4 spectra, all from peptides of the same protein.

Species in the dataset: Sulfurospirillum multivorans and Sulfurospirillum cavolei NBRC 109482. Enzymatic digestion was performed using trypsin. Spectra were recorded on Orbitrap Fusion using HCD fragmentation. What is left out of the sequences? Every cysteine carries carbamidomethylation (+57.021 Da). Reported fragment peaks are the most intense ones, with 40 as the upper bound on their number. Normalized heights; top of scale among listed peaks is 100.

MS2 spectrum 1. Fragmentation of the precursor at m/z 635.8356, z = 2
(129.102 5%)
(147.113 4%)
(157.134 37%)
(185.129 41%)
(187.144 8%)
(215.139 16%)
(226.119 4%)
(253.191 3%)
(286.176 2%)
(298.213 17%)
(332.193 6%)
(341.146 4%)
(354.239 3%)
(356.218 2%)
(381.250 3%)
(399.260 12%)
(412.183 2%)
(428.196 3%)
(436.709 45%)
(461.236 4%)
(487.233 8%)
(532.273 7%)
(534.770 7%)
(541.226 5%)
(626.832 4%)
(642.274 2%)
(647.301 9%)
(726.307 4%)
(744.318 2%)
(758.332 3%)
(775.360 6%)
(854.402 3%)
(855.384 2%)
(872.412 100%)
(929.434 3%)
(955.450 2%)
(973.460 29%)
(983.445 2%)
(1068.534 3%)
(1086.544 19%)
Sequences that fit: {"AILTPQDAEGQK": 0.99}
Interpreted peaks:
(129.102 5%) (y1-H2O)
(147.113 4%) (y1)
(157.134 37%) (a2)
(185.129 41%) (b2)
(187.144 8%) (int(LT-CO))
(215.139 16%) (int(LT))
(226.119 4%) (int(PQ))
(253.191 3%) (?)
(286.176 2%) (?)
(298.213 17%) (b3)
(332.193 6%) (y3)
(341.146 4%) (int(PQD))
(354.239 3%) (?)
(356.218 2%) (?)
(381.250 3%) (b4-H2O)
(399.260 12%) (b4)
(412.183 2%) (int(PQDA))
(428.196 3%) (y8-NH3++)
(436.709 45%) (y8++)
(461.236 4%) (y4)
(487.233 8%) (y9++)
(532.273 7%) (y5)
(534.770 7%) (y10-H2O++)
(541.226 5%) (int(PQDAE))
(626.832 4%) (precursor-H2O++)
(642.274 2%) (?)
(647.301 9%) (y6)
(726.307 4%) (?)
(744.318 2%) (?)
(758.332 3%) (y7-NH3)
(775.360 6%) (y7)
(854.402 3%) (y8-H2O)
(855.384 2%) (y8-NH3)
(872.412 100%) (y8)
(929.434 3%) (?)
(955.450 2%) (y9-H2O)
(973.460 29%) (y9)
(983.445 2%) (?)
(1068.534 3%) (y10-H2O)
(1086.544 19%) (y10)

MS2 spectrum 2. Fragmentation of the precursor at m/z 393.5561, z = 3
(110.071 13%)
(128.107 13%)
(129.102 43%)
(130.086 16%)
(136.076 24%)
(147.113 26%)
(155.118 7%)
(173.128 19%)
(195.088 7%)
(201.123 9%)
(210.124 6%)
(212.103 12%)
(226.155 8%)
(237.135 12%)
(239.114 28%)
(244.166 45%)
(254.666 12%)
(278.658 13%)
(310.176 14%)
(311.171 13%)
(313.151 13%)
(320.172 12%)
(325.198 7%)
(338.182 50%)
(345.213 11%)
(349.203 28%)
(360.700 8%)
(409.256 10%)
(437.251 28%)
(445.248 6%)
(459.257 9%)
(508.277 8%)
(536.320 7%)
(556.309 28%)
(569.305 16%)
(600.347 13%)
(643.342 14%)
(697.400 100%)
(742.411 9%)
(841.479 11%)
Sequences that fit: {"VTHVVSPNTPK": 0.99}
Interpreted peaks:
(110.071 13%) (imm. H)
(128.107 13%) (?)
(129.102 43%) (y1-H2O)
(130.086 16%) (y1-NH3)
(136.076 24%) (?)
(147.113 26%) (y1)
(155.118 7%) (?)
(173.128 19%) (a2)
(195.088 7%) (?)
(201.123 9%) (b2)
(210.124 6%) (b4-H2O++)
(212.103 12%) (int(PN))
(226.155 8%) (y2-H2O)
(237.135 12%) (int(HV))
(239.114 28%) (int(TH))
(244.166 45%) (y2)
(254.666 12%) (?)
(278.658 13%) (y5++)
(310.176 14%) (?)
(311.171 13%) (?)
(313.151 13%) (int(PNT))
(320.172 12%) (b3-H2O)
(325.198 7%) (?)
(338.182 50%) (b3)
(345.213 11%) (y3)
(349.203 28%) (?)
(360.700 8%) (?)
(409.256 10%) (a4)
(437.251 28%) (b4)
(445.248 6%) (?)
(459.257 9%) (y4)
(508.277 8%) (?)
(536.320 7%) (b5)
(556.309 28%) (y5)
(569.305 16%) (?)
(600.347 13%) (?)
(643.342 14%) (y6)
(697.400 100%) (?)
(742.411 9%) (y7)
(841.479 11%) (y8)

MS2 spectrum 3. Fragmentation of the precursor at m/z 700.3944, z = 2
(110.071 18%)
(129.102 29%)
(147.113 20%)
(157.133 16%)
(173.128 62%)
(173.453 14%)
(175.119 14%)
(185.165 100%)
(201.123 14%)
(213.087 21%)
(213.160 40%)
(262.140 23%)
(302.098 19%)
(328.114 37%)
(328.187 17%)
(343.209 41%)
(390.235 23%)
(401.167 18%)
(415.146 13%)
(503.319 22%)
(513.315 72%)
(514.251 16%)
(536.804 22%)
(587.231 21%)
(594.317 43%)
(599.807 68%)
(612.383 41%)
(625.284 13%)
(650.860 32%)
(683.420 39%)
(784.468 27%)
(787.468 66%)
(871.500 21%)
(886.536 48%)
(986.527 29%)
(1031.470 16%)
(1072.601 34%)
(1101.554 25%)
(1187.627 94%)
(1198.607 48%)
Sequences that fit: {"VLDGEVGQVLKDK": 0.99}
Interpreted peaks:
(110.071 18%) (?)
(129.102 29%) (y1-H2O)
(147.113 20%) (y1)
(157.133 16%) (?)
(173.128 62%) (?)
(173.453 14%) (?)
(175.119 14%) (?)
(185.165 100%) (a2)
(201.123 14%) (?)
(213.087 21%) (?)
(213.160 40%) (b2)
(262.140 23%) (y2)
(302.098 19%) (int(DGE))
(328.114 37%) (?)
(328.187 17%) (b3)
(343.209 41%) (?)
(390.235 23%) (y3)
(401.167 18%) (int(DGEV))
(415.146 13%) (?)
(503.319 22%) (y4)
(513.315 72%) (?)
(514.251 16%) (b5)
(536.804 22%) (y10++)
(587.231 21%) (?)
(594.317 43%) (y11++)
(599.807 68%) (?)
(612.383 41%) (?)
(625.284 13%) (?)
(650.860 32%) (y12++)
(683.420 39%) (?)
(784.468 27%) (?)
(787.468 66%) (y7)
(871.500 21%) (?)
(886.536 48%) (y8)
(986.527 29%) (?)
(1031.470 16%) (?)
(1072.601 34%) (y10)
(1101.554 25%) (?)
(1187.627 94%) (y11)
(1198.607 48%) (?)
Apparently also in the isolation window: SIPDDSTAVGLPAR, 2+, precursor 699.87. Ions: y1 175.119, b2 201.123, y3 343.209, y5 513.315, y6 612.383, y7 683.420, y8 784.468, y9 871.500, y10 986.527, y11 1101.554, y12 1198.607

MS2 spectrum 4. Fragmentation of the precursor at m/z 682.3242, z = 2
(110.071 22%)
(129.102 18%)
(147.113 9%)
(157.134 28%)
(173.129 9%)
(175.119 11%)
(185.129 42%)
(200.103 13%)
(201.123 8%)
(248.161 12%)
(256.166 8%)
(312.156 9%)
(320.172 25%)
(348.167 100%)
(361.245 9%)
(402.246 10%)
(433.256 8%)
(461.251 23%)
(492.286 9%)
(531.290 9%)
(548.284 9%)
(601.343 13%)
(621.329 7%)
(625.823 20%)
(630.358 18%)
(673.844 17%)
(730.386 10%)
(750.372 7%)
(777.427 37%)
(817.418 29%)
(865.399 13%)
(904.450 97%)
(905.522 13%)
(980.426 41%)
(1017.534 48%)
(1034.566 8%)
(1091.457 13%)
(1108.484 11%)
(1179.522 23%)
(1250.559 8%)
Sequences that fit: {"LAAQDDEEMLTK": 0.99}
Interpreted peaks:
(110.071 22%) (?)
(129.102 18%) (y1-H2O)
(147.113 9%) (y1)
(157.134 28%) (a2)
(173.129 9%) (?)
(175.119 11%) (?)
(185.129 42%) (b2)
(200.103 13%) (?)
(201.123 8%) (?)
(248.161 12%) (y2)
(256.166 8%) (b3)
(312.156 9%) (?)
(320.172 25%) (?)
(348.167 100%) (?)
(361.245 9%) (y3)
(402.246 10%) (?)
(433.256 8%) (?)
(461.251 23%) (?)
(492.286 9%) (y4)
(531.290 9%) (?)
(548.284 9%) (?)
(601.343 13%) (?)
(621.329 7%) (y5)
(625.823 20%) (?)
(630.358 18%) (?)
(673.844 17%) (?)
(730.386 10%) (?)
(750.372 7%) (y6)
(777.427 37%) (?)
(817.418 29%) (?)
(865.399 13%) (y7)
(904.450 97%) (?)
(905.522 13%) (?)
(980.426 41%) (y8)
(1017.534 48%) (?)
(1034.566 8%) (?)
(1091.457 13%) (y9-NH3)
(1108.484 11%) (y9)
(1179.522 23%) (y10)
(1250.559 8%) (y11)

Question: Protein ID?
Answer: TRAP-type C4-dicarboxylate transport system, periplasmic component (SMUL_0622, A0AA86AL92, Sulfurospirillum multivorans).

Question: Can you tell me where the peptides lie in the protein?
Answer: VTHVVSPNTPK (27-37), VLDGEVGQVLKDK (116-128), AILTPQDAEGQK (153-164), LAAQDDEEMLTK (267-278).

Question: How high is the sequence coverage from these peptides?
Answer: 48 of 329 residues; coverage 15%.